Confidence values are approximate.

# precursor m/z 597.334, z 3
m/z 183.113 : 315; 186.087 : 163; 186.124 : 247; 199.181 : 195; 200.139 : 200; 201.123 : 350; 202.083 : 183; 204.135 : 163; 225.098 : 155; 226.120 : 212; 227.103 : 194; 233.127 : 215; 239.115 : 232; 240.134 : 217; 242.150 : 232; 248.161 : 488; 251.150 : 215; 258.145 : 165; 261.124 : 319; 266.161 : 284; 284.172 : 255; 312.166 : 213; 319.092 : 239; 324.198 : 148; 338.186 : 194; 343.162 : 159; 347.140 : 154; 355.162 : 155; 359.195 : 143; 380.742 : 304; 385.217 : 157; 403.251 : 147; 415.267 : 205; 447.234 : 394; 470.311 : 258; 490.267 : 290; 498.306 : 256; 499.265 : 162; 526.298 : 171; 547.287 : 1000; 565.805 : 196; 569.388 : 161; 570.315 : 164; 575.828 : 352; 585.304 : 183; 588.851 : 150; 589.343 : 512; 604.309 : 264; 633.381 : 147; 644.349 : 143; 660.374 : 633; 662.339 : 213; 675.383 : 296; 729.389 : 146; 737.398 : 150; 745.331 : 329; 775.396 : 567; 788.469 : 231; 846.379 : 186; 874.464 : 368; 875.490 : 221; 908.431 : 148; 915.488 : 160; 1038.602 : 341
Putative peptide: K[+57.0215]TKPYIQVDIGGGQTK [about even, 55%]; [+57.0215]-KTKPYIQVDIGGGQTK [less likely, 30%]; KTK[+57.0215]PYIQVDIGGGQTK [less likely, 5%]
Source protein: Endoplasmic reticulum chaperone BiP (HSPA5, P11021); Precursor neutral mass: 1788.980 Da
Annotated peaks (best match): 248.161 y2, 343.162 internal-QVD, 359.195 y3-17, 415.267 b3, 490.267 y5, 547.287 y6, 660.374 y7, 675.383 b5, 775.396 y8, 788.469 b6, 874.464 y9

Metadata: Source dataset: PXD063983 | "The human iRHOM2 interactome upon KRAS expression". Source species: Homo sapiens. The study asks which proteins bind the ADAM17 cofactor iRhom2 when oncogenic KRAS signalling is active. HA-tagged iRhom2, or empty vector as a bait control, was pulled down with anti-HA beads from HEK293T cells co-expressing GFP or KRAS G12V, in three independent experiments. Recorded for this sample: material: cells (anti-HA immunoprecipitate); genotype: HA-iRhom2 wild type; treatment: GFP control; medium: DMEM high glucose with 10% FBS; extract: anti-HA pull-down, on-bead tryptic digest. Digestion of the proteins employed trypsin. Instrument: Q Exactive, HCD.